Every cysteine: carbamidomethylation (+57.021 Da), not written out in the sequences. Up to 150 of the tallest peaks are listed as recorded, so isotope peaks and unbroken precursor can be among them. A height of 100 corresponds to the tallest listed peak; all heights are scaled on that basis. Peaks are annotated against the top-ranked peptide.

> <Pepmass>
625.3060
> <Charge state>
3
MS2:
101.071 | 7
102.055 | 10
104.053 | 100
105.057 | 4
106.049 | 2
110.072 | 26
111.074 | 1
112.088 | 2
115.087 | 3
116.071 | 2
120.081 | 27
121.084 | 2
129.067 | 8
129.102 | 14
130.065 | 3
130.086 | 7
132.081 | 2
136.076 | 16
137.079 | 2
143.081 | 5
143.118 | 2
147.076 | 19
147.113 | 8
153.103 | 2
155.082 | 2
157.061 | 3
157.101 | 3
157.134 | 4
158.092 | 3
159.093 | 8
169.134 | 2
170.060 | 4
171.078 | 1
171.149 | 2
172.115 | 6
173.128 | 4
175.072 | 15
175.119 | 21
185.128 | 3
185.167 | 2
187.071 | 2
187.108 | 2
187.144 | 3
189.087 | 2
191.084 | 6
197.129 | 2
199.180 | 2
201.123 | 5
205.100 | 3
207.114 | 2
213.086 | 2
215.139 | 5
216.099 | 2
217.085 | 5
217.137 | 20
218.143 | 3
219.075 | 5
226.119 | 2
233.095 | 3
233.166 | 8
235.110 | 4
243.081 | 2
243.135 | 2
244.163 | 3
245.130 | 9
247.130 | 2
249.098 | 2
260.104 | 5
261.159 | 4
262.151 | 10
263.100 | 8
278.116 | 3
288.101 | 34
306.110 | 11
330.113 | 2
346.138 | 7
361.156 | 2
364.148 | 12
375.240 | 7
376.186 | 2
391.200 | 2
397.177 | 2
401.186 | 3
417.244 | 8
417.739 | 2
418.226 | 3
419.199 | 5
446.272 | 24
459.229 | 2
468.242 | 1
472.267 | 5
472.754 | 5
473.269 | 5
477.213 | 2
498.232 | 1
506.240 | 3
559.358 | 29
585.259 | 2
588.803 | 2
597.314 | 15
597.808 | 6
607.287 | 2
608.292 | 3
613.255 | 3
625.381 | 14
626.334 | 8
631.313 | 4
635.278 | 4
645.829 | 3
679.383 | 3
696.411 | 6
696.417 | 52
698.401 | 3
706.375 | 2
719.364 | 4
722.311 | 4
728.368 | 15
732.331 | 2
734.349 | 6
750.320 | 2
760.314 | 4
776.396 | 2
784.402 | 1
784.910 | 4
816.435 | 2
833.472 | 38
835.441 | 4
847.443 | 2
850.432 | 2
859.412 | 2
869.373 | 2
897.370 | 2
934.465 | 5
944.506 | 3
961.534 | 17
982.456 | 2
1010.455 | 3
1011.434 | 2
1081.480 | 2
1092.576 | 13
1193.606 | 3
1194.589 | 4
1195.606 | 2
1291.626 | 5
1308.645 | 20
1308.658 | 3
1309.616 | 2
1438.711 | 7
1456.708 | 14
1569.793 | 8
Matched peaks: 175.119 y1; 262.151 y2; 375.240 y3; 446.272 y4; 559.358 y5; 696.417 y6; 833.472 y7; 417.244 y7++; 961.534 y8; 1092.576 y9; 1193.606 y10; 597.314 y10++; 1308.645 y11; 728.368 y12++; 784.910 y13++; 850.432 y14++; 175.072 b2; 306.110 b3; 419.199 b4; 158.092 y1-NH3; 679.383 y6-NH3; 816.435 y7-NH3; 944.506 y8-NH3; 472.267 y8-H2O++; 472.754 y8-NH3++; 588.803 y10-NH3++; 1291.626 y11-NH3; 645.829 y11-H2O++; 1438.711 y12-NH3; 719.364 y12-H2O++; 776.396 y13-NH3++; 157.061 b2-H2O; 288.101 b3-H2O; 401.186 b4-H2O; 147.076 a2; 278.116 a3; 391.200 a4; 157.134 int(LA-CO); 173.128 int(LS-CO); 185.128 int(LA); 201.123 int(LS); 205.100 int(TM-CO); 217.137 int(ML-CO); 233.095 int(TM); 233.166 int(LF-CO); 245.130 int(ML); 261.159 int(LF); 346.138 int(FDT-H2O); 361.156 int(TMQ); 364.148 int(FDT); 376.186 int(LFD); 101.071 immonium Q; 104.053 immonium M; 110.072 immonium H; 112.088 immonium R-NH3; 120.081 immonium F; 105.057 immonium M isotope; 111.074 immonium H isotope; 121.084 immonium F isotope
Sequence: SSMLFDTMQHHLALSR (99%)
Formula: C80H128N24O24S2
Theoretical neutral mass: 1872.8975 Da
Error: -0.7 ppm
Matched intensity: 66%
Backbone bonds with an ion: 14 of 15
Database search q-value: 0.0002
Protein match: Microtubule-associated protein 1B (Map1b, P15205)
Measured neutral mass: 1872.896 Da
Residues the ladder does not order: none

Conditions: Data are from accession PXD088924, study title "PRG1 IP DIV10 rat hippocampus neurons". Sample organism: Rattus norvegicus. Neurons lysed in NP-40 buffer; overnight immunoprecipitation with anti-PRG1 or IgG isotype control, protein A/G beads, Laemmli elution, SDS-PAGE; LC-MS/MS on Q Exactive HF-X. Sample details: material: primary hippocampal neurons, immunoprecipitate; time: 10 days in vitro. enzyme=trypsin. Analysis was carried out on Q Exactive HF-X. Fragment m/z values are singly charged equivalents where a charge could be assigned, and as recorded otherwise.